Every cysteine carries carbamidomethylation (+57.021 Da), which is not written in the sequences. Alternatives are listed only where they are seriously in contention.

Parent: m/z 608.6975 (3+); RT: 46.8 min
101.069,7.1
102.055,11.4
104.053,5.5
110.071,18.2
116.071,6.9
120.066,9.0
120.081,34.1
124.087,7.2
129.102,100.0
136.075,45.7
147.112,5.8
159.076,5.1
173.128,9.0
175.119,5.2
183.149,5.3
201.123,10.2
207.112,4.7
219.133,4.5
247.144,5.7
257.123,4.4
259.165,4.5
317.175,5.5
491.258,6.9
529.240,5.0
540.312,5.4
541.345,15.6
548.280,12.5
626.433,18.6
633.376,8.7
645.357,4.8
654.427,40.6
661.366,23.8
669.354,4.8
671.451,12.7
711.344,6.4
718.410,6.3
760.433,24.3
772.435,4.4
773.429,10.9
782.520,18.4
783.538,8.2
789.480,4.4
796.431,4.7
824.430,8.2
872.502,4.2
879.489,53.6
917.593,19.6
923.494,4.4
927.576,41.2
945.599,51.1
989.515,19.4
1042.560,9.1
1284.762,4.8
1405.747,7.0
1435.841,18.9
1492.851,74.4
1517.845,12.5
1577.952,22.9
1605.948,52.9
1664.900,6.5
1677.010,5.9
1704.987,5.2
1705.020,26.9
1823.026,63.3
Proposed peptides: {"RGILTLKYPIEHGIIT": 0.90}
Mods: none; Formula: C85H142N22O22; Calculated mass: 1823.0669 Da; Precursor error: +2.1 ppm; Intensity explained: 37%; Bonds covered: 7 of 15; Residues the ladder does not order: R1-T5, P9-I10, H12-I15
Fragment matches: y8 (879.489), b8 (945.599), imm. Y (136.075), b8-H2O (927.576), b6 (654.427), b15 (1705.020), a8 (917.593), a6 (626.433), b7 (782.520), imm. H (110.071), b5 (541.345), y1-H2O (102.055), y9 (1042.560), y1 (120.066), a15 (1677.010), y5 (540.312), y6 (669.354), b11 (1284.762)

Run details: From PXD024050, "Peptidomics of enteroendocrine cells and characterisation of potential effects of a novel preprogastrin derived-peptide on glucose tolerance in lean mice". Sample source (organism): Mus musculus. Take into account that no protease digestion was applied to these peptides. Spectrometer: Q Exactive.